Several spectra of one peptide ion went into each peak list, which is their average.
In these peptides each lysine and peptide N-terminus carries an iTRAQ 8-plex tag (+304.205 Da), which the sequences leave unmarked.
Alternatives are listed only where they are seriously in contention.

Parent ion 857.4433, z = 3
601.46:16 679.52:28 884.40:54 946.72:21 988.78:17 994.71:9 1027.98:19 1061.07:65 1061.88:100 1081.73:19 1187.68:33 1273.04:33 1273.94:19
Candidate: IEEMGLPIEPYEWYLDLR
Match confidence: 60%
Close rivals: anything else 40%
Peak assignments: y5 (679.52); y7 (994.71); b8 (1187.68); b13^2+ (946.72); b14^2+ (1027.98)

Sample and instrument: The sample was obtained from Arabidopsis thaliana. Peptides were fragmented with CID. MS2 resolution: low (0.5 m/z tolerance).